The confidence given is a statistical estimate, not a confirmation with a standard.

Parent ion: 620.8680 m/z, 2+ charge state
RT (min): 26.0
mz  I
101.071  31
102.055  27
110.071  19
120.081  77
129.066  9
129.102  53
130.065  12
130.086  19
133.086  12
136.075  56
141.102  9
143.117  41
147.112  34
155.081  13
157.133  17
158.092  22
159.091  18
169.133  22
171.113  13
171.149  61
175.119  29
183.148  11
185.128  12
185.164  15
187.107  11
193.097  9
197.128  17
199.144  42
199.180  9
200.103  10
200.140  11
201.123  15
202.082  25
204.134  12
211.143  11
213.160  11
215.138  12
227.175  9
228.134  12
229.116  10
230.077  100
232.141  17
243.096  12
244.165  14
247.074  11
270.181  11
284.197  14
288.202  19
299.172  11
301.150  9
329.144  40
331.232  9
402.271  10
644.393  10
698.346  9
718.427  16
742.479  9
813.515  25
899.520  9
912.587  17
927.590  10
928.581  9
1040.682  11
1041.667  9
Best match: (cam)-GDVVAQVIAALK (likely, 65%); else GD(cam)VVAQVIAALK (unlikely, 5%); else something else (unlikely, 30%)
The fragments leave the site open.
Observed mass: 1239.721 Da
Identified fragments, taking the likeliest candidate: imm(Q) (101.071) | y1-H2O+ (129.102) | y1-NH3+ (130.086) | y1+ (147.112) | a2+ (202.082) | b2+ (230.077) | internal VVA (270.181) | internal VIA (284.197) | internal VAQ (299.172) | a3+ (301.150) | b3+ (329.144) | y3+ (331.232) | y4+ (402.271) | y7+ (742.479) | y8+ (813.515) | y9+ (912.587)

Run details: Digestion: trypsin. The measurements used Q Exactive HF as the mass spectrometer and HCD for fragmentation.